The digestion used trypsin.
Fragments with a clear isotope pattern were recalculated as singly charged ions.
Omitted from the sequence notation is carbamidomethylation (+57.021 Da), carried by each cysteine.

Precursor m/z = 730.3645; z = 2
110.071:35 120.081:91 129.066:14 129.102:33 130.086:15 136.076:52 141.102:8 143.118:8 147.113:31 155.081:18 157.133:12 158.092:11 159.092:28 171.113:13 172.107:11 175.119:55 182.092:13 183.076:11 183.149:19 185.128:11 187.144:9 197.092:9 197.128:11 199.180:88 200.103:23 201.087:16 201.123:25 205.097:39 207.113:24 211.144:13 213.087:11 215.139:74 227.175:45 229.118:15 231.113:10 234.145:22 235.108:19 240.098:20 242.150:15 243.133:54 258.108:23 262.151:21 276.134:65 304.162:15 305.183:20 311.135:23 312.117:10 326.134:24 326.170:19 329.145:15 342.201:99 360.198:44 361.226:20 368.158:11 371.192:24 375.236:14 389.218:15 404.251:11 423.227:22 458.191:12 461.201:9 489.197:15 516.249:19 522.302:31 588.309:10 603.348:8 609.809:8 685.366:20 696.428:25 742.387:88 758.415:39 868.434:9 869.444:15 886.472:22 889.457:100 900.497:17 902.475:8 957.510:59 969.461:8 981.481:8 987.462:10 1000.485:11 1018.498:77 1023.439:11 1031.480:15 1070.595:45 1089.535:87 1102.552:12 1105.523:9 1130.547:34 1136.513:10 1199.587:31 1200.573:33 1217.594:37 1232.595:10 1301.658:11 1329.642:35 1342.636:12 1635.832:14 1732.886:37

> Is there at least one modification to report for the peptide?
Negative.

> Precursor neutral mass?
1458.714 Da, obtained as 2 × (m/z − 1.00728).

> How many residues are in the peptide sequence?
It contains 12 residues.

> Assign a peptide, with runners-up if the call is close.
LEQAEFGYFLSR (confident)

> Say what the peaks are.
889.457 (y7) | 120.081 (Imm-F) | 742.387 (y6) | 1089.535 (y9) | 1018.498 (y8) | 215.139 (a2) | 175.119 (y1) | 243.133 (b2) | 136.076 (Imm-Y) | 1217.594 (y10) | 1200.573 (y10-NH3) | 1199.587 (y10-H2O) | 522.302 (y4) | 371.192 (b3) | 311.135 (EQA-H2O internal) | 262.151 (y2) | 685.366 (y5) | 329.145 (EQA internal) | 375.236 (y3) | 458.191 (EQAE internal) | 368.158 (FGY internal) | 158.092 (y1-NH3) | 1000.485 (y8-H2O)

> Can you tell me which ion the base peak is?
The peak at m/z 889.457 is y7: the last 7 residues (FGYFLSR), charge 1+.

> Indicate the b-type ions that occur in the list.
b2 and b3.